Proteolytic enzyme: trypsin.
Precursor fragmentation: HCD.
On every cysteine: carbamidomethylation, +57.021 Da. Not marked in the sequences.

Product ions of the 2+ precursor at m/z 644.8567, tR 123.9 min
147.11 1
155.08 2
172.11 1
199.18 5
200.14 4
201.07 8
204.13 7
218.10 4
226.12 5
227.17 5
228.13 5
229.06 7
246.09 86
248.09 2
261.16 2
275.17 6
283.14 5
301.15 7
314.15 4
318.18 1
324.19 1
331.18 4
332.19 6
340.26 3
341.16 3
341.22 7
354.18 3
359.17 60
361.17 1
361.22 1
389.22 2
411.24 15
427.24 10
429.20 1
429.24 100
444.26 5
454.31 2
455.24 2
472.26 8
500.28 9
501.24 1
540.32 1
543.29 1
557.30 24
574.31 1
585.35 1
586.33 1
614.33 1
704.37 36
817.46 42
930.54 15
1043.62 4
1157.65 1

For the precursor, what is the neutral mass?
Multiplying (m/z − 1.00728) by 2 gives a neutral mass of 1287.699 Da.

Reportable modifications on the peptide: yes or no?
None to report.

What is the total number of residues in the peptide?
Residues: 13.

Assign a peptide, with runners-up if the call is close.
1. MNLILFGAPGAGK	99%

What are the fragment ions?
147.11 y1, 155.08 int PG, 199.18 int LI-CO, 200.14 int NL-CO, 204.13 y2, 218.10 a2, 226.12 int GAP, 227.17 int LI, 228.13 int NL, 229.06 b2-NH3, 246.09 b2, 261.16 int LF, 275.17 y3, 283.14 int GAPG, 318.18 int LFG, 331.18 a3, 332.19 y4, 340.26 int LIL, 341.16 b3-H2O, 341.22 int NLI, 359.17 b3, 389.22 int LFGA, 429.24 y5, 444.26 a4, 455.24 b4-NH3, 472.26 b4, 500.28 y6, 557.30 y7, 585.35 b5, 704.37 y8, 817.46 y9, 930.54 y10, 1043.62 y11

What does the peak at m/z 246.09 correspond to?
The m/z 246.09 peak is b2, meaning the first 2 residues (MN), charge 1+.

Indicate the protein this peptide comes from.
Adenylate kinase (adk, P61115, Bdellovibrio bacteriovorus), residues 1 to 13.

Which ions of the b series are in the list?
b2, b3, b4 and b5.

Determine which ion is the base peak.
At m/z 429.24: y5, corresponding to the last 5 residues (PGAGK), charge 1+.